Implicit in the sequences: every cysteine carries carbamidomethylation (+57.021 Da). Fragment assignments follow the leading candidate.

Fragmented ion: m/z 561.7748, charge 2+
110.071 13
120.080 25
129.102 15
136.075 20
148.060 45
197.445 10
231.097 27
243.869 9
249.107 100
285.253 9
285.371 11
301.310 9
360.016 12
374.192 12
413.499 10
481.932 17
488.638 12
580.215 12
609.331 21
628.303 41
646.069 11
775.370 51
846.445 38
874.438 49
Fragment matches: y1 at 148.060, y2 at 249.107, b5 at 628.303, b6 at 775.370, b7 at 874.438, y2-H2O at 231.097, a7 at 846.445, immonium F at 120.080
Possible peptides: {"LRDQDFVTE": "near certain, 99%"}
Chemical formula: C48H75N13O18 | Theoretical neutral mass: 1121.5353 Da | Error: -0.2 ppm | Cleavages seen: 4 of 8 | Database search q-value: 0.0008 | Observed mass: 1121.535 Da | Order not fixed by the main ion series: L1-D5

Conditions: The specimen is from Mycolicibacterium smegmatis. Sample details: material: cells; genotype: wild type (untagged); time: stationary phase (24 h); medium: Middlebrook 7H9 with 0.2% glycerol and 0.05% Tween 80; extract: anti-FLAG immunoprecipitation eluate. Peptides were generated by digestion with trypsin. Tandem mass spectra were obtained on Orbitrap Fusion Lumos by means of HCD fragmentation.